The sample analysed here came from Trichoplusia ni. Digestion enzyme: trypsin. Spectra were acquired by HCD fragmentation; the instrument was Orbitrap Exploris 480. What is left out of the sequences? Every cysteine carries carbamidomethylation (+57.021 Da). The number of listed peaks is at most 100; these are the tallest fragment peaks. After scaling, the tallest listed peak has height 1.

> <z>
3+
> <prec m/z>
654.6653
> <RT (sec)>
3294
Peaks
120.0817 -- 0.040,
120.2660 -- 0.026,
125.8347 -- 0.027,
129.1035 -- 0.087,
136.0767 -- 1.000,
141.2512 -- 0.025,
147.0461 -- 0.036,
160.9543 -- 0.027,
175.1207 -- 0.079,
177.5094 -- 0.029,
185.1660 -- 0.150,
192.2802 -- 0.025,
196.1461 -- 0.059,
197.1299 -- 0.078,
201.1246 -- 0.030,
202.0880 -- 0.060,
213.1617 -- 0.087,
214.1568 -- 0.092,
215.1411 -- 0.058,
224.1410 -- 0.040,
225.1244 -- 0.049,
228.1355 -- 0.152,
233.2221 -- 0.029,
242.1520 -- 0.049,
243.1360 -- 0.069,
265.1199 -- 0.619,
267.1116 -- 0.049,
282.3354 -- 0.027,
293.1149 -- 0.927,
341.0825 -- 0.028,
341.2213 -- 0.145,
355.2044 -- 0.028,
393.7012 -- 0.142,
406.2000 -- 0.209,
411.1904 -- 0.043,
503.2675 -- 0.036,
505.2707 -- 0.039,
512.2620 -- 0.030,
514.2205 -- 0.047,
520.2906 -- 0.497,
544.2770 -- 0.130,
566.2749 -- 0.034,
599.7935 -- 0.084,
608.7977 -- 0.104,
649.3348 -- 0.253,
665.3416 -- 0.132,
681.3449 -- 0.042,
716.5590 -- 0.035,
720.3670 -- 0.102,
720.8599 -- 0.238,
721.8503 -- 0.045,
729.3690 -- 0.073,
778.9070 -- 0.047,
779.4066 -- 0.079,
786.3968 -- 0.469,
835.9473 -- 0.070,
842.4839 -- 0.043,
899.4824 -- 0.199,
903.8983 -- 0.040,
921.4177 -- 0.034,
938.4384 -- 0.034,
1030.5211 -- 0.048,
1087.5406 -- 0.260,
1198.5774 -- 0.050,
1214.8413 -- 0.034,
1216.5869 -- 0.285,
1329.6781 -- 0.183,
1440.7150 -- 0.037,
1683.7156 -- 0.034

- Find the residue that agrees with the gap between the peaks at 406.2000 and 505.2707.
  The peaks are 99.0707 apart, matching valine (V) with residue mass 99.0684.

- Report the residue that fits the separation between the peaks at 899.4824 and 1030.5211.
  gap=131.0387; residue=methionine (M); residue mass=131.0405

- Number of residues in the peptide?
  It has 16 residues.

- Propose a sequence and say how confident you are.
  YELVQIEGMIHEPTFR 0.99

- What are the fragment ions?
  175.1207 y1 +R, 520.2906 y4 +PTF, 649.3348 y5 +E, 786.3968 y6 +H, 393.7012 y6(2+), 899.4824 y7 +I, 1030.5211 y8 +M, 1087.5406 y9 +G, 544.2770 y9(2+), 1216.5869 y10 +E, 608.7977 y10(2+), 1329.6781 y11 +I, 665.3416 y11(2+), 729.3690 y12(2+) +Q, 778.9070 y13(2+) +V, 293.1149 b2 +YE, 406.2000 b3 +L, 505.2707 b4 +V, 721.8503 b12(2+), 503.2675 y4-NH3, 1198.5774 y10-H2O, 599.7935 y10-H2O(2+), 1440.7150 y12-NH3, 720.3670 y12-H2O(2+), 720.8599 y12-NH3(2+), 265.1199 a2, 185.1660 LV-CO internal, 213.1617 LV internal, 214.1568 QI-CO internal, 215.1411 EL-CO internal, 225.1244 EL-H2O internal, 228.1355 VQ internal, 242.1520 QI internal, 243.1360 EL internal, 267.1116 HE internal, 341.2213 LVQ internal, 120.0817 immonium F, 136.0767 immonium Y, 779.4066 y13(2+) iso1

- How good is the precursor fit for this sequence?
  m/z calculated: 654.6645. Resulting error: +1.2 ppm.

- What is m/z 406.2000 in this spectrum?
  m/z: 406.2000 | Ion: b3 | Description: the first 3 residues (YEL), charge 1+

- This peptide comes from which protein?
  Interferon-inducible double-stranded RNA-dependent protein kinase activator A homolog isoform X1 (LOC113498572, A0A7E5W1E9), residues 99 to 114.

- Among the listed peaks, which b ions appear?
  b2, b3, b4 and b12.